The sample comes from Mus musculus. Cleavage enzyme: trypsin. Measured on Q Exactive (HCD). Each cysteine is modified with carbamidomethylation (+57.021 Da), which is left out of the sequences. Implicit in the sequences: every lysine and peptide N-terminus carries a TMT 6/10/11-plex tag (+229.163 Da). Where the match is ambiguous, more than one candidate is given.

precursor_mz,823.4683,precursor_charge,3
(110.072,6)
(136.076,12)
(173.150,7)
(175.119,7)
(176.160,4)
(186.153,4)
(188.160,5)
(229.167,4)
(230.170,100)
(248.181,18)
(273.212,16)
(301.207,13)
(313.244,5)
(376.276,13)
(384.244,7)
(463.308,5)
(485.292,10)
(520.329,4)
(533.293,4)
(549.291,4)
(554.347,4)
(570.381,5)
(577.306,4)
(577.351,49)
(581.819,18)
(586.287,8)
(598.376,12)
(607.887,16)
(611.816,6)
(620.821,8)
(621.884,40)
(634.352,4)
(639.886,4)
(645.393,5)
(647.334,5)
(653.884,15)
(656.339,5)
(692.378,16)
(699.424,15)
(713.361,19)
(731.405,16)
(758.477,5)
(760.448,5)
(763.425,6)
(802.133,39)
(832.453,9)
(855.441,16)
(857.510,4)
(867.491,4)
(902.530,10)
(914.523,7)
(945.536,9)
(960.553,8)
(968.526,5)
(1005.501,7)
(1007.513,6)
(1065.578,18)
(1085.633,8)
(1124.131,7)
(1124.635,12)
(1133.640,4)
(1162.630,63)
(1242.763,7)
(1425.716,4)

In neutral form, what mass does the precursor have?
First m/z − 1.00728, then × 3: 2467.383 Da.

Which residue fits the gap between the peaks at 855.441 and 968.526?
Spacing 113.085 -> leucine or isoleucine (L/I), residue mass 113.084.

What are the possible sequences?
AM(ox)TITWKPPLYDGGSK
Conf.: secure, 99%
Alternatives: none

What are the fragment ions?
- 136.076: imm Y
- 230.170: whole tag
- 273.212: a(1)
- 301.207: b(1)
- 376.276: y(1)
- 384.244: b(2)-64
- 463.308: y(2)
- 485.292: b(3)-64
- 520.329: y(3)
- 533.293: y(8)^2
- 549.291: b(3)
- 577.351: y(4)
- 581.819: y(9)^2
- 586.287: internal PPLYD
- 598.376: b(4)-64
- 645.393: internal TWK
- 653.884: b(7)^2
- 692.378: y(5)
- 699.424: b(5)-64
- 758.477: internal ITWK
- 760.448: y(10)^2
- 763.425: b(5)
- 802.133: precursor-64^3
- 855.441: y(6)
- 960.553: y(13)^2
- 968.526: y(7)
- 1065.578: y(8)
- 1162.630: y(9)
- 1242.763: b(7)-64

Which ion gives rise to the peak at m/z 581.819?
Ion y(9)^2 is the peak at m/z 581.819: the last 9 residues (PPLYDGGSK), charge 2+.